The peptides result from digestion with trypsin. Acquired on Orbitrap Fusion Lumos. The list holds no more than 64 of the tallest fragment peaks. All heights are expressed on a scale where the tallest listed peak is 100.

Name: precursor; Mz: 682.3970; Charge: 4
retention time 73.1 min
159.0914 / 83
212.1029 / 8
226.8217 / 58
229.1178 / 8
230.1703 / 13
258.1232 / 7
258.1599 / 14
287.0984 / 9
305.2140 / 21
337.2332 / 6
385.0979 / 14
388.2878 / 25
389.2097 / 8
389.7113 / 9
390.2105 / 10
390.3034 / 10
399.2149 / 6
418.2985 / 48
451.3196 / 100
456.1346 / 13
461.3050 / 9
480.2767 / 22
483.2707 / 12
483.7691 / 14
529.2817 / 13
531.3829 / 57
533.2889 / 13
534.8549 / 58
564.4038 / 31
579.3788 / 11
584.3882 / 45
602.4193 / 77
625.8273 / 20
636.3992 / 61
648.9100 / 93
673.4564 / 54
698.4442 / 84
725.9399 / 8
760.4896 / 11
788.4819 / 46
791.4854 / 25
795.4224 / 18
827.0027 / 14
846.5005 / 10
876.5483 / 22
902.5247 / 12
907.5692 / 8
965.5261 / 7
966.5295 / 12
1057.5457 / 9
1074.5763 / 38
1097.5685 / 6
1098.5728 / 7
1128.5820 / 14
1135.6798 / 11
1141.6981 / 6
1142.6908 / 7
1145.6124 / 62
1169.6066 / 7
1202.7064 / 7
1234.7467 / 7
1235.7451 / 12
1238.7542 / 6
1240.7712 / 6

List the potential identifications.
(+304.21)-IIAADNGDAWVEVK(+304.21)GQK(+304.21)
Est. probability: 0.99

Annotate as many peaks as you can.
451.3196 y1 | 579.3788 y2 | 636.3992 y3 | 534.8549 y4++ | 584.3882 y5++ | 648.9100 y6++ | 698.4442 y7++ | 791.4854 y8++ | 827.0027 y9++ | 418.2985 b1 | 531.3829 b2 | 602.4193 b3 | 673.4564 b4 | 788.4819 b5 | 902.5247 b6 | 1074.5763 b8 | 1145.6124 b9 | 1057.5457 b8-NH3 | 1128.5820 b9-NH3 | 390.3034 a1 | 760.4896 a5 | 229.1178 VE internal | 258.1232 AW internal | 287.0984 DNG internal | 159.0914 W immonium | 305.2140 tag ion

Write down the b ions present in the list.
b1, b2, b3, b4, b5, b6, b8 and b9.